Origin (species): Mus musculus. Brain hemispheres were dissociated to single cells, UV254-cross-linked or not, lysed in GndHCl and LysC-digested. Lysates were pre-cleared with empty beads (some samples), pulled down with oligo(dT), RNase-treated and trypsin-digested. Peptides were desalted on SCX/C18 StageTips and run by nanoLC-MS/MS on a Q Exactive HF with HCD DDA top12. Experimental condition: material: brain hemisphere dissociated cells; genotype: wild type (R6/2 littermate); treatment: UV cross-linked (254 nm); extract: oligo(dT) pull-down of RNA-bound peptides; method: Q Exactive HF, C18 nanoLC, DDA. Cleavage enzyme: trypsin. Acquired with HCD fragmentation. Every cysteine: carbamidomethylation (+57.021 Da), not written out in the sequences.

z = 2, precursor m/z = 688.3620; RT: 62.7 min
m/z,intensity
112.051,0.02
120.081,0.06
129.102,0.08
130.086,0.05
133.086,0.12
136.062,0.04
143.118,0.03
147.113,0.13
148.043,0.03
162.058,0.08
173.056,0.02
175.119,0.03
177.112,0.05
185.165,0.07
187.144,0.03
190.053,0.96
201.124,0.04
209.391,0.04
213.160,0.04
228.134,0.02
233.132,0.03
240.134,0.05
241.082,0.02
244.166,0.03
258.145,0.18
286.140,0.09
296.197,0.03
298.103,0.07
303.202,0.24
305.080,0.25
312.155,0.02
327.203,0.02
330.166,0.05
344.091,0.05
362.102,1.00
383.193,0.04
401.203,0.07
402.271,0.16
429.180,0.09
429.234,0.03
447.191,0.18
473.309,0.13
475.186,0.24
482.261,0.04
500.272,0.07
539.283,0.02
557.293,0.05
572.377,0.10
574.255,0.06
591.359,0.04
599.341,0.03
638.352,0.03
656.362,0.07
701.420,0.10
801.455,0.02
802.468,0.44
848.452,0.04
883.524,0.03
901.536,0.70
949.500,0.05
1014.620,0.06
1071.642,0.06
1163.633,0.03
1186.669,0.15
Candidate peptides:
#1 [+42.0106]-M[+15.9949]DGIVTEVAVGVK - 99%
Formula: C59H102N14O21S; Mass error: +2.2 ppm; Cleavages seen: 11 of 12; Precursor neutral mass: 1374.709 Da
Peak annotations: 129.102 y1-H2O, 130.086 y1-NH3, 147.113 y1, 162.058 a1, 173.056 internal DG, 185.165 internal IV-CO, 190.053 b1, 201.124 internal VT, 213.160 internal IV, 228.134 internal AVG, 241.082 b2-CH4SO, 286.140 internal DGI, 298.103 b3-CH4SO, 303.202 y3, 305.080 b2, 312.155 internal VTE-H2O, 327.203 internal VAVG, 330.166 internal VTE, 344.091 b3-H2O, 362.102 b3, 401.203 internal TEVA, 402.271 y4, 429.234 internal VTEV, 447.191 a4, 473.309 y5, 475.186 b4, 572.377 y6, 574.255 b5, 656.362 parent-CH4SO++, 701.420 y7, 802.468 y8, 883.524 y9-H2O, 901.536 y9, 1014.620 y10, 1071.642 y11, 1186.669 y12